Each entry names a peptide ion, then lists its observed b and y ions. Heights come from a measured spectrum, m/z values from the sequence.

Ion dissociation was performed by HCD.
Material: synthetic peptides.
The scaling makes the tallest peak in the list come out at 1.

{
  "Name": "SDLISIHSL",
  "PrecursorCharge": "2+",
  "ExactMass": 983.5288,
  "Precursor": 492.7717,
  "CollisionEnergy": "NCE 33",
  "mz_array": [110.07,132.10,203.07,219.13,316.15,356.19,429.23,469.28,556.31,669.39,782.48,897.50],
  "intensity_array": [0.340,0.020,0.510,0.050,0.490,1.000,0.020,0.100,0.610,0.300,0.090,0.010],
  "label": ["imm H","y1","b2","y2","b3","y3","b4","y4","y5","y6","y7","y8"]
}

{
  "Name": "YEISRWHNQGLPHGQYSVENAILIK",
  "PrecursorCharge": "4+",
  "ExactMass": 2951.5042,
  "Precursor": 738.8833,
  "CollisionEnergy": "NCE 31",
  "mz_array": [147.11,260.20,293.11,373.28,462.23,486.36,486.74,540.27,543.76,557.40,559.27,601.96,607.79,636.30,649.33,656.32,671.45,685.33,692.84,736.40,741.37,761.36,784.93,799.38,800.49,809.90,823.06,835.41,838.41,849.78,869.98,887.47,898.45,899.56,902.44,930.49,972.47,983.97,986.59,1027.48,1077.02,1141.54,1149.65,1198.56,1214.57,1234.08,1334.73,1384.68],
  "intensity_array": [0.947,0.684,1.000,0.526,0.053,0.105,0.263,0.158,0.316,0.105,0.263,0.684,0.263,0.316,0.158,0.316,0.263,0.368,0.631,0.053,0.211,0.474,0.263,0.737,0.316,0.211,0.579,0.105,0.263,0.211,0.105,0.579,0.105,0.263,0.263,0.263,0.263,0.105,0.421,0.158,0.105,0.211,0.316,0.211,0.053,0.316,0.158,0.211],
  "label": ["y1","y2","b2","y3","b11^3","y4","b7^2","b13^3","b8^2","y5","b14^3","b15^3","b9^2","b10^2","b5","b16^3","y6","b17^3","b11^2","y13^2","b12^2","b19^3","y14^2","b20^3","y7","b13^2","b21^3","b6","b14^2","y22^3","y16^2","y23^3","b23^3","y8","b15^2","y24^3","b7","b16^2","y9","b17^2","b18^2","b19^2","y10","b20^2","b9","b21^2","y12","b11"]
}

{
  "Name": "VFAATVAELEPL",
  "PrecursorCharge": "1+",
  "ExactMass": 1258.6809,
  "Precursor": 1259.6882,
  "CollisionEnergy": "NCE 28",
  "mz_array": [229.15,318.18,389.22,490.27,589.33,660.37,789.41,902.50,942.51,1031.54],
  "intensity_array": [0.269,0.209,0.269,0.627,0.627,0.284,1.000,0.552,0.284,0.179],
  "label": ["y2","b3","b4","b5","b6","b7","b8","b9","y9","b10"]
}

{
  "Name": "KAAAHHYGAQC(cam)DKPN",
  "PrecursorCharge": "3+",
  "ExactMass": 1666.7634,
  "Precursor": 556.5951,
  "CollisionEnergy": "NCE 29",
  "mz_array": [133.06,200.14,230.11,308.67,342.21,358.21,390.20,418.71,454.23,479.27,518.26,526.73,595.26,616.33,633.27,655.79,663.79,719.84,734.82,761.32,770.34,889.38,1052.45],
  "intensity_array": [0.398,0.084,1.000,0.096,0.036,0.072,0.145,0.072,0.096,0.229,0.133,0.096,0.145,0.169,0.133,0.217,0.084,0.145,0.422,0.096,0.651,0.277,0.108],
  "label": ["y1","b2","y2","b6^2","b4","y3","b7^2","b8^2","b9^2","b5","b10^2","y9^2","y10^2","b6","y5","b12^2","y11^2","b13^2","y13^2","y6","y14^2","y8","y9"]
}

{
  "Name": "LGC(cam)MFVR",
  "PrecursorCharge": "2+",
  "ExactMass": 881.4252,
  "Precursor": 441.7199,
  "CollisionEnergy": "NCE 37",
  "mz_array": [171.11,175.12,274.19,331.14,421.26,552.30,712.33,769.35],
  "intensity_array": [0.150,0.660,0.170,0.080,0.380,0.420,0.320,1.000],
  "label": ["b2","y1","y2","b3","y3","y4","y5","y6"]
}

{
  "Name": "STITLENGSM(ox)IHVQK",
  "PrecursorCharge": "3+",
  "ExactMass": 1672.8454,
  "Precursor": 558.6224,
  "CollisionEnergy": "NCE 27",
  "mz_array": [147.11,189.09,275.17,302.17,374.24,386.21,403.22,429.73,458.24,511.30,515.26,516.30,579.78,624.38,636.32,686.85,743.39,764.38,771.42,858.45,915.47,1029.51,1158.56,1271.64],
  "intensity_array": [0.150,0.330,0.130,0.030,0.110,0.030,0.090,0.020,0.070,0.150,0.200,0.020,0.330,0.050,0.490,1.000,0.470,0.010,0.030,0.040,0.100,0.120,0.100,0.010],
  "label": ["y1","b2","y2","b3","y3","y6^2","b4","y7^2","y8^2","y4","y9^2","b5","y10^2","y5","y11^2","y12^2","y13^2","b14^2","y6","y7","y8","y9","y10","y11"]
}

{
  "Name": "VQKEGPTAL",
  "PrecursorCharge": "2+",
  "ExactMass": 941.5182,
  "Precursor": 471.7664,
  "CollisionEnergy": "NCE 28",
  "mz_array": [132.10,203.14,228.13,304.19,356.23,370.70,401.24,406.22,422.23,458.26,485.27,542.29,587.30,639.35,715.40,740.39,811.43,843.46],
  "intensity_array": [0.230,0.210,0.350,0.010,0.020,0.050,0.060,0.110,0.100,0.060,0.050,0.040,0.050,0.010,1.000,0.100,0.120,0.340],
  "label": ["y1","y2","b2","y3","b3","b7^2","y4","b8^2","y8^2","y5","b4","b5","y6","b6","y7","b7","b8","y8"]
}

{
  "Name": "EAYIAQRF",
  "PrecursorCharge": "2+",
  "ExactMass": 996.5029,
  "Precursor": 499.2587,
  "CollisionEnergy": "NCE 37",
  "mz_array": [166.09,201.09,322.19,364.15,450.25,521.28,634.37,797.43,868.47],
  "intensity_array": [0.030,0.150,0.060,0.040,0.160,1.000,0.460,0.250,0.040],
  "label": ["y1","b2","y2","b3","y3","y4","y5","y6","y7"]
}

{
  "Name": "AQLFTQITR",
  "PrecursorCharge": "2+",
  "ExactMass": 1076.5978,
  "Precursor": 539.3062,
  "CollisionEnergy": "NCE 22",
  "mz_array": [175.12,200.10,276.17,313.19,389.25,439.76,460.26,503.79,517.31,561.30,618.36,765.43,802.45,878.51],
  "intensity_array": [0.040,1.000,0.080,0.380,0.050,0.070,0.060,0.060,0.080,0.020,0.270,0.450,0.020,0.630],
  "label": ["y1","b2","y2","b3","y3","y7^2","b4","y8^2","y4","b5","y5","y6","b7","y7"]
}

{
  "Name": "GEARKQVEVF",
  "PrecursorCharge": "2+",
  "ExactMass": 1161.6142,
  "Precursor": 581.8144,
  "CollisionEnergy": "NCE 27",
  "mz_array": [166.09,187.07,258.11,265.15,335.69,385.22,394.20,414.21,449.74,488.78,499.27,542.30,670.36,769.43,898.47,997.54],
  "intensity_array": [0.090,0.060,0.010,0.150,0.030,0.120,0.010,0.030,0.430,0.210,1.000,0.040,0.080,0.140,0.190,0.030],
  "label": ["y1","b2","b3","y2","b6^2","b7^2","y3","b4","b8^2","y8^2","b9^2","b5","b6","b7","b8","b9"]
}

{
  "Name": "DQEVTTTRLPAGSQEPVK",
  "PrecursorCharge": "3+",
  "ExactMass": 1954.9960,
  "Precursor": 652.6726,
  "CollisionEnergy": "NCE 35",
  "mz_array": [147.11,244.09,246.18,343.23,373.14,456.74,472.20,472.28,591.34,600.34,635.33,641.86,687.37,692.38,742.91,744.39,792.44,815.43,856.96,912.48,931.45,1025.56],
  "intensity_array": [0.410,1.000,0.080,0.640,0.510,0.070,0.030,0.050,0.030,0.020,0.030,0.110,0.030,0.230,0.830,0.130,0.370,0.060,0.400,0.230,0.020,0.030],
  "label": ["y1","b2","y2","y3","b3","y9^2","b4","y4","y11^2","y5","b12^2","y12^2","y6","y13^2","y14^2","y7","y15^2","y8","y16^2","y9","b8","y10"]
}

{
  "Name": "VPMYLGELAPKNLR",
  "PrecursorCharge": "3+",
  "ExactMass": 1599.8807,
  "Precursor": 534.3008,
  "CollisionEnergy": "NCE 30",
  "mz_array": [175.12,197.13,314.20,349.72,402.25,406.26,470.78,491.23,499.29,530.34,555.84,627.39,637.37,698.43,702.89,751.41,811.51,940.56,997.58,1110.66,1273.73],
  "intensity_array": [0.044,0.133,0.311,0.067,0.044,0.133,0.022,0.022,0.378,0.044,0.444,0.556,1.000,0.222,0.756,0.444,0.111,0.022,0.200,0.067,0.022],
  "label": ["y1","b2","y5^2","y6^2","y3","y7^2","y8^2","b4","y9^2","y4","y10^2","y5","y11^2","y6","y12^2","y13^2","y7","y8","y9","y10","y11"]
}

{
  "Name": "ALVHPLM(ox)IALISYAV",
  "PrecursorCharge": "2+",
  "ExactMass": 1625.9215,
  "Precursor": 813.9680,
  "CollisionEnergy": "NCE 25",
  "mz_array": [118.09,185.13,189.12,352.19,421.26,439.22,446.26,481.78,538.32,552.30,594.86,638.38,665.39,719.91,755.43,778.43,891.51,962.55,1075.63,1188.72,1275.75,1438.81],
  "intensity_array": [0.019,0.038,0.283,0.208,0.057,0.226,0.076,0.623,1.000,0.094,0.660,0.623,0.038,0.113,0.321,0.038,0.113,0.453,0.755,0.604,0.264,0.038],
  "label": ["y1","b2","y2","y3","b4","y4","b8^2","b9^2","b10^2","y5","b11^2","b12^2","y6","b13^2","b14^2","b7","b8","b9","b10","b11","b12","b13"]
}

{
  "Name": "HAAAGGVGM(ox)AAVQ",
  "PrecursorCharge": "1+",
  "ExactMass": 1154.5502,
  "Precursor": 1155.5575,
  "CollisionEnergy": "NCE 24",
  "mz_array": [280.14,351.18,408.20,465.22,564.29,592.28,621.31,691.34,748.37,768.35,805.39,839.38,876.42,910.42,947.46,1009.49,1018.50],
  "intensity_array": [0.020,0.030,0.020,0.040,0.280,0.040,0.060,0.030,0.050,0.130,0.140,0.200,0.120,0.330,0.200,1.000,0.070],
  "label": ["b3","b4","b5","b6","b7","y6","b8","y7","y8","b9","y9","b10","y10","b11","y11","b12","y12"]
}